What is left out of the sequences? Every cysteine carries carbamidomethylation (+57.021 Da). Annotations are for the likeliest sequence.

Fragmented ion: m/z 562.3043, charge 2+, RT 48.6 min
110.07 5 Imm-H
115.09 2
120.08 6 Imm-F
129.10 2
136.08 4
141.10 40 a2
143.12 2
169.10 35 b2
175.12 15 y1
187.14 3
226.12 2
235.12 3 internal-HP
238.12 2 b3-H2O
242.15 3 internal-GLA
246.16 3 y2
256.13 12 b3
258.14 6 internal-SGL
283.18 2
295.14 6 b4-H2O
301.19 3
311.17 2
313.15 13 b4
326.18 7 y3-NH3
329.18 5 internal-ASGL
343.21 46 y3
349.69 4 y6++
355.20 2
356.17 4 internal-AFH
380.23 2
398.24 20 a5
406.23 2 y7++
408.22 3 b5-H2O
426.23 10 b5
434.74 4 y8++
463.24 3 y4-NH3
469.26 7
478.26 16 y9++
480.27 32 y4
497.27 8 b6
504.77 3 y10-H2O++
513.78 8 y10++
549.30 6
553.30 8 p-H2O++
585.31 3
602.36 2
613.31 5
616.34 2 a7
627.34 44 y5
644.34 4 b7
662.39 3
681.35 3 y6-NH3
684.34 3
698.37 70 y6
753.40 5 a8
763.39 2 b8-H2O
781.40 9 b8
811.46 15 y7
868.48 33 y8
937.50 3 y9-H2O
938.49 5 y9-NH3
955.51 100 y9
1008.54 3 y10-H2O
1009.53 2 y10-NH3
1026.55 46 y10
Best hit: PASGLAFHPAR
Assignment confidence: near certain, 99%
Other possibilities: none found
PTMs: none; Elemental formula: C51H78N16O13; Calculated monoisotopic mass: 1122.5934 Da; Protein: WD repeat-containing protein 55 (WDR55, Q9H6Y2); Position in protein: 40-50; Precursor neutral mass: 1122.594 Da

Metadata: The origin of the sample is Homo sapiens. Fragmentation technique: HCD.